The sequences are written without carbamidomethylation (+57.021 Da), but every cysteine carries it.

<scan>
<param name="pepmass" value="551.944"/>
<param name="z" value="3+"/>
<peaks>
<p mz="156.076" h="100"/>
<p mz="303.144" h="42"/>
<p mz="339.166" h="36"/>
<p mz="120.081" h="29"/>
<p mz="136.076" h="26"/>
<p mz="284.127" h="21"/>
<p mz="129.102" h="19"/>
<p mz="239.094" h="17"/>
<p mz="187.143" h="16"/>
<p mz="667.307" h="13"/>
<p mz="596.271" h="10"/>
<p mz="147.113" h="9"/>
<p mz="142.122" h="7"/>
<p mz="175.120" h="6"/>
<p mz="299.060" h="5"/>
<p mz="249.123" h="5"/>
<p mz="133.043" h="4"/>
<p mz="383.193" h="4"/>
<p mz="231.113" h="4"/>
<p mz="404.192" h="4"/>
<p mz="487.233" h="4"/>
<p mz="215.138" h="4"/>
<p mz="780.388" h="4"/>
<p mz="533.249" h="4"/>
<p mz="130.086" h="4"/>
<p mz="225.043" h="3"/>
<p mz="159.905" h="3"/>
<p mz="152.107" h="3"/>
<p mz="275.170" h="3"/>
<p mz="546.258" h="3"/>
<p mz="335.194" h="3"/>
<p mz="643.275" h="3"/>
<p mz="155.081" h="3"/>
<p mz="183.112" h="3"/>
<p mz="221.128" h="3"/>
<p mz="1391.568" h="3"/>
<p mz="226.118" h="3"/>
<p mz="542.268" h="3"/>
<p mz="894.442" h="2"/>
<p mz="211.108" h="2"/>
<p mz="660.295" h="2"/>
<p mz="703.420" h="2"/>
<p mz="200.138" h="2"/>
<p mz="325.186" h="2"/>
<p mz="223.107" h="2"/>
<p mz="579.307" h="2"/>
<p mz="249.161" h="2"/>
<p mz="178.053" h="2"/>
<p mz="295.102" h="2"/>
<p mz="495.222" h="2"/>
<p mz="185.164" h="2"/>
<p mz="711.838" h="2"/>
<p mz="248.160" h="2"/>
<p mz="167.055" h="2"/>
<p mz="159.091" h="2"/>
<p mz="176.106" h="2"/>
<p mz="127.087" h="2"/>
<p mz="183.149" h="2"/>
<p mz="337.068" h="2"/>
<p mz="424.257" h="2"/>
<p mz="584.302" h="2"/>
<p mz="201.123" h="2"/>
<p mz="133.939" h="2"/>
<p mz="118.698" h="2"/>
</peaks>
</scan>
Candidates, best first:
1) LTPGEVYNLATCSTK (99%)
Formula: C71H116N18O25S; Monoisotopic mass: 1652.8080 Da; Share of listed intensity explained: 27%
Peak annotations:
136.076: Imm-Y
129.102: y1-H2O
187.143: a2
667.307: y6
596.271: y5
147.113: y1
133.043: Imm-C(cam)
383.193: internal PGEV
215.138: b2
780.388: y7
130.086: y1-NH3
546.258: internal PGEVY
335.194: y3
894.442: y8
660.295: internal PGEVYN
579.307: b6-H2O
495.222: y4
711.838: y13-NH3 2+
248.160: y2

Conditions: The sample derives from Homo sapiens. Conditions of this sample: material: cerebrospinal fluid. Protease used: trypsin. Data were collected on Q Exactive. Multiply charged fragments may be listed at their singly charged m/z, since the data were charge-deconvoluted.